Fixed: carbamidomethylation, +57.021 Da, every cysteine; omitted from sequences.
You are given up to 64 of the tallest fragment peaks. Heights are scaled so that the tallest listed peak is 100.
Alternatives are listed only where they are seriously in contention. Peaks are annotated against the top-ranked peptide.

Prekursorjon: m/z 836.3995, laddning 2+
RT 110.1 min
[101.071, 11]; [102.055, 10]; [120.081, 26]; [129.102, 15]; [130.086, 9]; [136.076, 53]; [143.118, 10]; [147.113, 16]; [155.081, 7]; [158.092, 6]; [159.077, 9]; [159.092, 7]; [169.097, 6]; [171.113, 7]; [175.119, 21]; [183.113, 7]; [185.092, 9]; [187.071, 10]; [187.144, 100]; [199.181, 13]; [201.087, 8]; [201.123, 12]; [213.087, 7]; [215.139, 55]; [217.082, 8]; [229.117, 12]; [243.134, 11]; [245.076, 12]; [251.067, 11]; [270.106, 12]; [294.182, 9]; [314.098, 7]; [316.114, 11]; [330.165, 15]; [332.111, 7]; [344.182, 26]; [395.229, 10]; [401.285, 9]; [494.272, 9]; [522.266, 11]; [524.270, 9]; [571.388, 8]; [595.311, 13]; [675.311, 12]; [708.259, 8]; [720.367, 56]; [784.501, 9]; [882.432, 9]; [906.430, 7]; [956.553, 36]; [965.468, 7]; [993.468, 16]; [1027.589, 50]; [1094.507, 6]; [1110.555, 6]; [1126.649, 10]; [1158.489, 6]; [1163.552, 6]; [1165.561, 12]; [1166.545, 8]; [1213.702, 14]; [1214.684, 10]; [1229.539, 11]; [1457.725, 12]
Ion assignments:
147.113  y(1) +K
294.182  y(2) +F
395.229  y(3) +T
524.270  y(4) +E
595.311  y(5) +A
882.432  y(7) +TW
1229.539  y(10) +AEM(+15.99)
215.139  b(2) +TL
344.182  b(3) +E
129.102  y(1)-18
130.086  y(1)-17
965.468  y(8)-64
1094.507  y(9)-64
187.144  a(2)
102.055  imm(E)
120.081  imm(F)
159.092  imm(W)
Proposed sequence: TLEVAEM(+15.99)TWAETFK (very strong, 99%)
Modifications: oxidation on M7; Error: -1.0 ppm; Share of listed intensity explained: 35%; Protein match: Fructose-bisphosphate aldolase (D9Q98_002570, A0A9D4TTS5); Location: 219-232; Species: Chlorella vulgaris; Precursor neutral mass: 1670.784 Da; Order taken from the database: T1-L2, A5-M7, T8-W9

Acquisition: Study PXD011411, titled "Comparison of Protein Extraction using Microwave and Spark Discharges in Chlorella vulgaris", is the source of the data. Organism(s): Chlorella vulgaris. Experimental condition: material: whole cells; treatment: spark discharge; extract: pellet; time: directly processed. Protease used: trypsin. Fragment spectra were generated by HCD and measured on Q Exactive.